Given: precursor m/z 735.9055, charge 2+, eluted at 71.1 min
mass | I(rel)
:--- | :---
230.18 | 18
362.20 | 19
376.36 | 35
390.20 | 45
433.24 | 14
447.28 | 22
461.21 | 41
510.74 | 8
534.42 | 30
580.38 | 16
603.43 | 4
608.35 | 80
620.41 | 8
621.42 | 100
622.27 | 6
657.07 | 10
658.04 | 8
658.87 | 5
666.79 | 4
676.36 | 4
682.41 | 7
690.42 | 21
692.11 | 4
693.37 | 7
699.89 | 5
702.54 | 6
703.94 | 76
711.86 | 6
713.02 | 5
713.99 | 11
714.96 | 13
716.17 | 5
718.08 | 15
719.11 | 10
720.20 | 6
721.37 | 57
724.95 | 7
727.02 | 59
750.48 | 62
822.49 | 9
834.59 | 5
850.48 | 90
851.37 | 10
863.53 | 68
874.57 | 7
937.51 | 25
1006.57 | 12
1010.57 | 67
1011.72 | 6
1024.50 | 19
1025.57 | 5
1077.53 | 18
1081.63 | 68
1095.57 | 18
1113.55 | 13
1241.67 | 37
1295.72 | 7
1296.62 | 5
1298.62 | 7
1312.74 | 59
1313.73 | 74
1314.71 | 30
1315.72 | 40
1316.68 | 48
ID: [TMT6plex]-C[Carbamidomethyl]AFLESSAK[TMT6plex]
Reliability: very high
Mods: a TMT 6/10/11-plex tag on the N-terminus, carbamidomethylation on C1 and a TMT 6/10/11-plex tag on K9 | Calculated mass: 1469.7954 Da | Share of listed intensity explained: 63% | Backbone bonds with an ion: 8 of 8 | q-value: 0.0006 | Termini: one end was not made by the enzyme | Stretches of unproven order: none
Ions assigned: y1 (376.36), y2 (447.28), y3 (534.42), y4 (621.42), y5 (750.48), y6 (863.53), y7 (1010.57), y8 (1081.63), b1 (390.20), b2 (461.21), b3 (608.35), b4 (721.37), b5 (850.48), b6 (937.51), b7 (1024.50), b8 (1095.57), y4-H2O (603.43), b7-H2O (1006.57), b8-H2O (1077.53), a1 (362.20), a2 (433.24), a3 (580.38), a4 (693.37), a5 (822.49), precursor-H2O^2 (727.02), y4 13C (622.27), b5 13C (851.37), y7 13C (1011.72), b7 13C (1025.57)

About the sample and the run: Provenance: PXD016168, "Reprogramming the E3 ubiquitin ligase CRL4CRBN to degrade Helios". The sample analysed here came from Homo sapiens. Recorded for this sample: run type: fraction series; strain: Jurkat; material: cells; health: T-cell acute lymphoblastic leukemia cell line; time: 4 hours; tmt channels: vehicle (DMSO) x3, ALV1 1 µM, ALV2 1 µM; fraction: 7. The digest was prepared with trypsin. Tandem mass spectra were obtained on Orbitrap Fusion Lumos by means of CID fragmentation. Fragments were measured at unit resolution, so match them within 0.5 m/z.